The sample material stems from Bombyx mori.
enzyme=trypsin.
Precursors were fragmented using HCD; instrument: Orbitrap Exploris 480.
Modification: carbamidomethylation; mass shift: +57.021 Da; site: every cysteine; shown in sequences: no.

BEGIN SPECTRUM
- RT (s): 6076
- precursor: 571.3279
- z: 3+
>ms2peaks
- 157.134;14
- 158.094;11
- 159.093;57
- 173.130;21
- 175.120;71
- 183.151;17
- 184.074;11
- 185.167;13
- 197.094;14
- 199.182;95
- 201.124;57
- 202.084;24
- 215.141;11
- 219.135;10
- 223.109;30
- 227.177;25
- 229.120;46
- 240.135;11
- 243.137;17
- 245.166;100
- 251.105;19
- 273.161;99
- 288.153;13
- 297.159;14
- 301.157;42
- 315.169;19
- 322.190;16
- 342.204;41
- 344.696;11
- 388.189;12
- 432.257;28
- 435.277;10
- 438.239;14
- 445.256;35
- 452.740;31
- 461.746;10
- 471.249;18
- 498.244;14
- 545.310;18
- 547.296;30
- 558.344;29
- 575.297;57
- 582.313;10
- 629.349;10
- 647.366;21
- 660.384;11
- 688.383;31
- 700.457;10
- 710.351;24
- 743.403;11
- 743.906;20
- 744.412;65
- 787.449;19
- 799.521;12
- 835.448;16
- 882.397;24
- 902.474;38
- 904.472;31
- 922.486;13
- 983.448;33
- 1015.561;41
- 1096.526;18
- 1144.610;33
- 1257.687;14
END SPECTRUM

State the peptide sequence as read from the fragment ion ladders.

Taking the precursor at m/z 571.3279 with its charge of 3+, we get a neutral mass of 1710.962 Da.

y ions: C-terminus first, starting mass water plus a proton (19.018):
y1 175.120: +156.102 = R
y ion 545.310: +370.190 = a gap, left open
y ion 787.449: +242.139 = a gap, perhaps E + L/I, or K + N
y ion 902.474: +115.025 = D
y ion 1015.561: +113.087 = L/I
y ion 1144.610: +129.049 = E
y ion 1257.687: +113.077 = L/I
From the last y ion up to MH+: 454.28 = a gap, left open

Reading from the N-terminal end, the b series starts at a proton (1.007):
b2 227.177: +226.170 = a gap consistent with L/I + L/I
b3 342.204: +115.027 = D

b 342.204 plus y 1257.687 differs from the neutral mass plus two protons by 113.09 = L/I

Putting the steps together: [226.170]DLLELD[242.139][370.190]R. This is not a full sequence. Any L could be I.

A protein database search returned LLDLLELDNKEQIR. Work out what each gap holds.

Gap 226.170 -> LL (226.168)
Gap 242.139 -> NK (242.138)
Gap 370.190 -> EQI (370.185)
Whole peptide: calculated 1710.952 Da, measured 1710.962.

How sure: 0.99
Peak assignments: 199.182 (a2) | 175.120 (y1) | 1015.561 (y8) | 342.204 (b3) | 902.474 (y7) | 1144.610 (y9) | 227.177 (b2) | 787.449 (y6) | 545.310 (y4) | 471.249 (int DLLE) | 1257.687 (y10) | 743.403 (y12++) | 158.094 (y1-NH3) | 629.349 (y10++)